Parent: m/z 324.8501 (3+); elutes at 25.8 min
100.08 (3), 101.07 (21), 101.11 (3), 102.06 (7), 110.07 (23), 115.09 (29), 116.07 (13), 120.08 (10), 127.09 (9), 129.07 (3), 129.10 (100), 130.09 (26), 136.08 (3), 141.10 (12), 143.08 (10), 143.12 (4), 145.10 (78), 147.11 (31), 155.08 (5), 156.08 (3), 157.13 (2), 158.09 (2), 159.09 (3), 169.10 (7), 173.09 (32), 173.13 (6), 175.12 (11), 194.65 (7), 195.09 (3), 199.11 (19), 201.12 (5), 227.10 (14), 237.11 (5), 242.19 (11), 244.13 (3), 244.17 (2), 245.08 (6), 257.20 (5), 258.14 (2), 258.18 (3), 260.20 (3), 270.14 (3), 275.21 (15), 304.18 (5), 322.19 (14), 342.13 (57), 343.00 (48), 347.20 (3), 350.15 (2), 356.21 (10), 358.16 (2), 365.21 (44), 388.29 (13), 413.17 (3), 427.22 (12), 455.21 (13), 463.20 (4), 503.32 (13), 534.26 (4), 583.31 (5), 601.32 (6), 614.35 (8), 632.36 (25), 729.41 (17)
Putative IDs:
- TAAPEDLKK [99%]
Chemical formula: C42H73N11O15; Calculated monoisotopic mass: 971.5288 Da; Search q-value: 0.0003; Protein match: Chaperone protein dnaJ 2 (ATJ2, P42825); Protein's organism: Arabidopsis thaliana; Residues whose order the peaks leave open: T1-A2
Peak assignments:
K immonium: 101.11
E immonium: 102.06
y1-18: 129.10
y1-17: 130.09
a2: 145.10
y1: 147.11
b2-18: 155.08
b2: 173.09
y3^2: 194.65
b3: 244.13
y2-18: 257.20
y2-17: 258.18
y2: 275.21
int(PED): 342.13
y6-18^2: 356.21
int(EDL): 358.16
y6^2: 365.21
y3: 388.29
int(APED): 413.17
int(PEDL): 455.21
y4: 503.32
int(PEDLK): 583.31
y5-18: 614.35
y5: 632.36
y6: 729.41

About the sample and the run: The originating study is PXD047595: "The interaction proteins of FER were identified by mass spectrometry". Organism of origin: Arabidopsis thaliana. The sample: genotype: FER-GFP transgenic; treatment: FER-GFP pull-down. Enzymatic digestion was performed using trypsin. Fragment spectra were generated by HCD and measured on Q Exactive Plus.